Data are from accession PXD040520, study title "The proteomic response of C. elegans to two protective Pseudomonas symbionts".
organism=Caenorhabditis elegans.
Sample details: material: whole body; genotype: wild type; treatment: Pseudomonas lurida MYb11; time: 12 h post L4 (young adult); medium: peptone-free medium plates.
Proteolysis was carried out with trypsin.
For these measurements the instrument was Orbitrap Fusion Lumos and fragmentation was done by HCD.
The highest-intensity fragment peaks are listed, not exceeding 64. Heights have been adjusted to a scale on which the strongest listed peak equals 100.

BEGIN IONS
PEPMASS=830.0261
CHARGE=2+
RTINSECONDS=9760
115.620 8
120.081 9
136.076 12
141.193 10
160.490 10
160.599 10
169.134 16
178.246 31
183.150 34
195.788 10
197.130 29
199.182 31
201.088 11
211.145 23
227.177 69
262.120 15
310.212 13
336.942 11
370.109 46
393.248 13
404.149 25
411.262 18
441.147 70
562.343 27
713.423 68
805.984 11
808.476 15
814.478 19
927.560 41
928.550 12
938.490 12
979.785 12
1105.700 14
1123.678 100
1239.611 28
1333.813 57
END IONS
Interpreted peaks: 713.42: y6 | 814.48: y7 | 927.56: y8 | 1123.68: y10 | 562.34: y10^2+ | 1333.81: y12 | 227.18: b2 | 199.18: a2 | 169.13: VP-CO internal | 183.15: PI-CO internal | 197.13: VP internal | 211.15: PI internal | 310.21: IVP internal | 411.26: PVLT internal
ID: IIVPIPVLTPLENLK (probable, 90%)
PTMs: none; Elemental formula: C80H139N17O20; Calculated monoisotopic mass: 1658.0382 Da; Precursor error: -0.4 ppm; Explained intensity: 58%; Backbone bonds with an ion: 6 of 14; Protein: Histone-lysine N-methyltransferase met-2 (met-2, P34544); Organism: Caenorhabditis elegans; Measured neutral mass: 1658.038 Da; Stretches of unproven order: P4-I5, P6-V7, P10-K15